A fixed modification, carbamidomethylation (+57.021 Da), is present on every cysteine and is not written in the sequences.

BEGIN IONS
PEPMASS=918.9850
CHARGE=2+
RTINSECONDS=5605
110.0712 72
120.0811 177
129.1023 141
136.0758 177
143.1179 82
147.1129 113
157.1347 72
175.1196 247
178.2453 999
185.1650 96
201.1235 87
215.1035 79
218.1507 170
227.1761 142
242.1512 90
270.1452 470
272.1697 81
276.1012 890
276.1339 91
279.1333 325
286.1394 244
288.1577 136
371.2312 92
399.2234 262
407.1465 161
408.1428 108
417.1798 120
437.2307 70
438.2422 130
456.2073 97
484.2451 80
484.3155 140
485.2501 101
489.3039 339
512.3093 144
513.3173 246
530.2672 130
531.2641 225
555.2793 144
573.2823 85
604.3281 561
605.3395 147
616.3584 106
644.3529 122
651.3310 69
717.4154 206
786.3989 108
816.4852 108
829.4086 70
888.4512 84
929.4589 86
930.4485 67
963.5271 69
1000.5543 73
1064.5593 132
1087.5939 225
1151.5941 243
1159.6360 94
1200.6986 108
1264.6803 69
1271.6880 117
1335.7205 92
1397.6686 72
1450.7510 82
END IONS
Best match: SSIVDALSTM[Oxidation]VIDGTLAK
Est. probability: 99%
Modified residues: oxidation on M10
Matched intensity: 38%
Bonds covered: 13 of 17
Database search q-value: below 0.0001
Order not fixed by the main ion series: S1-I3, G14-L16
Peak annotations: 129.1023: y1-H2O; 147.1129: y1; 201.1235: y2-NH3; 218.1507: y2; 270.1452: b3-H2O; 286.1394: internal VDA; 288.1577: b3; 399.2234: internal IVDA; 484.2451: b5-H2O; 489.3039: y5; 555.2793: b6-H2O; 573.2823: b6; 604.3281: y6; 717.4154: y7; 816.4852: y8; 963.5271: y9; 1064.5593: y10; 1087.5939: y11-CH4SO; 1151.5941: y11; 1264.6803: y12; 1335.7205: y13; 1450.7510: y14

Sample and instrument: The biological source of the sample is Moorella thermoacetica ATCC 39073. Conditions of this sample: strain: ATCC 39073. Enzymatic digestion was performed using trypsin. Recorded with HCD fragmentation (instrument: Orbitrap Fusion Lumos).